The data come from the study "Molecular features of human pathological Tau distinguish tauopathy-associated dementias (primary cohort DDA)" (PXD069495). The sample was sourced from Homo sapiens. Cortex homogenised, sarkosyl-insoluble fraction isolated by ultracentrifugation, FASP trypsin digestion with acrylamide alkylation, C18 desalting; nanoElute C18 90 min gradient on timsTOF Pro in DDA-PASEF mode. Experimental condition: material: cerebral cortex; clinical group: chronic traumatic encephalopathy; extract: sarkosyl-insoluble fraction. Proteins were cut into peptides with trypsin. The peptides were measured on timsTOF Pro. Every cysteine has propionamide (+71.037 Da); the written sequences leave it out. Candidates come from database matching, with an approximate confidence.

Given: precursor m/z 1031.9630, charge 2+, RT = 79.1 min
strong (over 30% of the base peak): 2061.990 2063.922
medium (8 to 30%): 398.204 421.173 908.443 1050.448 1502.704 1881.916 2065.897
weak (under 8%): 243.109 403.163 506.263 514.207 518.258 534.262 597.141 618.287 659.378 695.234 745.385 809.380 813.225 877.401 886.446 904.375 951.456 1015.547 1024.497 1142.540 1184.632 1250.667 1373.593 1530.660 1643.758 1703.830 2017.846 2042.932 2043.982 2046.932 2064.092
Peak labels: 403.163 [b3-H2O] | 421.173 [b3] | 506.263 [a4] | 518.258 [y4] | 534.262 [b4] | 745.385 [y6] | 877.401 [y15-NH3^2] | 904.375 [b8-NH3] | 908.443 [y7] | 1142.540 [y9]
Matches:
1) EYQLNDSAAYYLNDLDR | 90%
Modifications: none
Formula: C90H131N23O33
Calculated mass: 2061.9280 Da
Error: -8.0 ppm
Measured neutral mass: 2061.911 Da